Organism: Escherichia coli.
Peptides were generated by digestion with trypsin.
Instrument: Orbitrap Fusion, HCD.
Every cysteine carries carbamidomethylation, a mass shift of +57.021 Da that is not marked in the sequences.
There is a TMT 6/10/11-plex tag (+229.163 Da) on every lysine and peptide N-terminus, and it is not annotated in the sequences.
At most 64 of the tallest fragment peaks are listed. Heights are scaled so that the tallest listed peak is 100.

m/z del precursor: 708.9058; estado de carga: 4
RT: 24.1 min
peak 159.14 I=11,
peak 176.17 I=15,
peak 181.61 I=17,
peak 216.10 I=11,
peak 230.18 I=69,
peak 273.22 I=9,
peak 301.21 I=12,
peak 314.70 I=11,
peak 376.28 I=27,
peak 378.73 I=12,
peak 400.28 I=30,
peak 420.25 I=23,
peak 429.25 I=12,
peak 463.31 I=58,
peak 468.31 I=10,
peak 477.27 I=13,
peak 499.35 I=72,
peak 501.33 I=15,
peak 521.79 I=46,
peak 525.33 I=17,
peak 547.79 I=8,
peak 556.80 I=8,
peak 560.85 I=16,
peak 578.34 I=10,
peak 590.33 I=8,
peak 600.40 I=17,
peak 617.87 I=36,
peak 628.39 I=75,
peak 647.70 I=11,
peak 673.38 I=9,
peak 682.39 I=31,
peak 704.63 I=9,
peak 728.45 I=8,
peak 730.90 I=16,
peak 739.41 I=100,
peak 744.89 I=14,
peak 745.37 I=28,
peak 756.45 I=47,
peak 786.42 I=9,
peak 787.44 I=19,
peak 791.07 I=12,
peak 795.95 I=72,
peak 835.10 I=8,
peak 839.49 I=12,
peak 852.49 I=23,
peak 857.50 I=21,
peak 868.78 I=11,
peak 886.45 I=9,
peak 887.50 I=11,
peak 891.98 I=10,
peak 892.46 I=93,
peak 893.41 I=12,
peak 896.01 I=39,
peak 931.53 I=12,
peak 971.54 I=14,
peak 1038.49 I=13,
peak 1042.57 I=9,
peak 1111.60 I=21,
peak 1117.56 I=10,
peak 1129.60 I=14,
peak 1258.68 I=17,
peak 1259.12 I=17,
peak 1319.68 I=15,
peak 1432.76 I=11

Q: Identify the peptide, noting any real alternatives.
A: GLVEQTNASLLNENANKDSK
Match probability: 99%
Runners-up: none found

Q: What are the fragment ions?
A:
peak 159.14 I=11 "unknown",
peak 176.17 I=15 "unknown",
peak 181.61 I=17 "unknown",
peak 216.10 I=11 "int TN",
peak 230.18 I=69 "unknown",
peak 273.22 I=9 "unknown",
peak 301.21 I=12 "unknown",
peak 314.70 I=11 "unknown",
peak 376.28 I=27 "y1",
peak 378.73 I=12 "unknown",
peak 400.28 I=30 "b2",
peak 420.25 I=23 "unknown",
peak 429.25 I=12 "unknown",
peak 463.31 I=58 "y2",
peak 468.31 I=10 "y4^2+",
peak 477.27 I=13 "unknown",
peak 499.35 I=72 "b3",
peak 501.33 I=15 "unknown",
peak 521.79 I=46 "unknown",
peak 525.33 I=17 "y5^2+",
peak 547.79 I=8 "unknown",
peak 556.80 I=8 "unknown",
peak 560.85 I=16 "y6^2+",
peak 578.34 I=10 "y3",
peak 590.33 I=8 "unknown",
peak 600.40 I=17 "a4",
peak 617.87 I=36 "y7^2+",
peak 628.39 I=75 "b4",
peak 647.70 I=11 "unknown",
peak 673.38 I=9 "y8-H2O^2+",
peak 682.39 I=31 "y8^2+",
peak 704.63 I=9 "unknown",
peak 728.45 I=8 "a5",
peak 730.90 I=16 "y9-NH3^2+",
peak 739.41 I=100 "y9^2+",
peak 744.89 I=14 "unknown",
peak 745.37 I=28 "unknown",
peak 756.45 I=47 "b5",
peak 786.42 I=9 "unknown",
peak 787.44 I=19 "y10-NH3^2+",
peak 791.07 I=12 "unknown",
peak 795.95 I=72 "y10^2+",
peak 835.10 I=8 "unknown",
peak 839.49 I=12 "b6-H2O",
peak 852.49 I=23 "y11^2+",
peak 857.50 I=21 "b6",
peak 868.78 I=11 "unknown",
peak 886.45 I=9 "unknown",
peak 887.50 I=11 "y12-NH3^2+",
peak 891.98 I=10 "unknown",
peak 892.46 I=93 "unknown",
peak 893.41 I=12 "unknown",
peak 896.01 I=39 "y12^2+",
peak 931.53 I=12 "y13^2+",
peak 971.54 I=14 "b7",
peak 1038.49 I=13 "unknown",
peak 1042.57 I=9 "b8",
peak 1111.60 I=21 "b9-H2O",
peak 1117.56 I=10 "unknown",
peak 1129.60 I=14 "b9",
peak 1258.68 I=17 "unknown",
peak 1259.12 I=17 "unknown",
peak 1319.68 I=15 "unknown",
peak 1432.76 I=11 "unknown"

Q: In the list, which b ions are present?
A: b2, b3, b4, b5, b6, b7, b8 and b9.